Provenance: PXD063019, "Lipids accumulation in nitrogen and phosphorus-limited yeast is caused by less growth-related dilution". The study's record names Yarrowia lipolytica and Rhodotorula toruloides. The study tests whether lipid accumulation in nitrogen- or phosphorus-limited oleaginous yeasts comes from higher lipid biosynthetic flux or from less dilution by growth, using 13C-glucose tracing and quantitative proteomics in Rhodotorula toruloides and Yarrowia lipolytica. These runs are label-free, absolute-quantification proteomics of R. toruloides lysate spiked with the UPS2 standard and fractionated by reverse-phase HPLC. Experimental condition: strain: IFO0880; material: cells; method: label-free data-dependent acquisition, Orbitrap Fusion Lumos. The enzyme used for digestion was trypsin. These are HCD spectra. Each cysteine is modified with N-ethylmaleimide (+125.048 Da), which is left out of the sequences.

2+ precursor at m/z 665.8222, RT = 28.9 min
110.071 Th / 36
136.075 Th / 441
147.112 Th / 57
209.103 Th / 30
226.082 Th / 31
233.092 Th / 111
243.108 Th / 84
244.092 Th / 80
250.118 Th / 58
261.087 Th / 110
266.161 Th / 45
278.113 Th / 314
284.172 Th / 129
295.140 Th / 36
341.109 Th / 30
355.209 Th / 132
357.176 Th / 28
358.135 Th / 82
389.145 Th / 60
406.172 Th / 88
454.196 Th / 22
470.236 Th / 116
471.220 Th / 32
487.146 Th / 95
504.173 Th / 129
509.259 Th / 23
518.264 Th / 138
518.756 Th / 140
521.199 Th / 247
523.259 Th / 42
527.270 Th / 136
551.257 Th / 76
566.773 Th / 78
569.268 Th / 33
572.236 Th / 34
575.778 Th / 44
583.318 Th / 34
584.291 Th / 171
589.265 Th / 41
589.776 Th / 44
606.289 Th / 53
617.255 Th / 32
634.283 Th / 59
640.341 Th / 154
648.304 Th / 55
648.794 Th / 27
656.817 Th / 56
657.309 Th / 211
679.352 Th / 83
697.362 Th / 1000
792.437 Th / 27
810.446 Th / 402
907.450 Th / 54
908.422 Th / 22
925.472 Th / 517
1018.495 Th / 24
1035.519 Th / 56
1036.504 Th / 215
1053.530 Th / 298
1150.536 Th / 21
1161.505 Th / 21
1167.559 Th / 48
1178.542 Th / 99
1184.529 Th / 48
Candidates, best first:
  YNQDIGGIDAHK (confidence 99%)
Precursor mass error: -1.1 ppm | Bonds covered: 11 of 11 | Observed mass: 1329.630 Da | Order taken from the database: none
Interpreted peaks:
110.071 Th / 36 [imm. H]
136.075 Th / 441 [imm. Y]
147.112 Th / 57 [y1]
209.103 Th / 30 [int. AH]
226.082 Th / 31 [?]
233.092 Th / 111 [?]
243.108 Th / 84 [int. NQ]
244.092 Th / 80 [int. QD]
250.118 Th / 58 [a2]
261.087 Th / 110 [b2-NH3]
266.161 Th / 45 [y2-H2O]
278.113 Th / 314 [b2]
284.172 Th / 129 [y2]
295.140 Th / 36 [?]
341.109 Th / 30 [?]
355.209 Th / 132 [y3]
357.176 Th / 28 [int. QDI]
358.135 Th / 82 [int. NQD]
389.145 Th / 60 [b3-NH3]
406.172 Th / 88 [b3]
454.196 Th / 22 [?]
470.236 Th / 116 [y4]
471.220 Th / 32 [int. NQDI]
487.146 Th / 95 [?]
504.173 Th / 129 [b4-NH3]
509.259 Th / 23 [?]
518.264 Th / 138 [y10-H2O^2+]
518.756 Th / 140 [y10-NH3^2+]
521.199 Th / 247 [b4]
523.259 Th / 42 [?]
527.270 Th / 136 [y10^2+]
551.257 Th / 76 [?]
566.773 Th / 78 [?]
569.268 Th / 33 [?]
572.236 Th / 34 [?]
575.778 Th / 44 [y11-NH3^2+]
583.318 Th / 34 [y5]
584.291 Th / 171 [y11^2+]
589.265 Th / 41 [?]
589.776 Th / 44 [?]
606.289 Th / 53 [a5]
617.255 Th / 32 [b5-NH3]
634.283 Th / 59 [b5]
640.341 Th / 154 [y6]
648.304 Th / 55 [?]
648.794 Th / 27 [?]
656.817 Th / 56 [p-H2O^2+]
657.309 Th / 211 [p-NH3^2+]
679.352 Th / 83 [y7-H2O]
697.362 Th / 1000 [y7]
792.437 Th / 27 [y8-H2O]
810.446 Th / 402 [y8]
907.450 Th / 54 [?]
908.422 Th / 22 [?]
925.472 Th / 517 [y9]
1018.495 Th / 24 [?]
1035.519 Th / 56 [y10-H2O]
1036.504 Th / 215 [y10-NH3]
1053.530 Th / 298 [y10]
1150.536 Th / 21 [?]
1161.505 Th / 21 [?]
1167.559 Th / 48 [?]
1178.542 Th / 99 [?]
1184.529 Th / 48 [b11]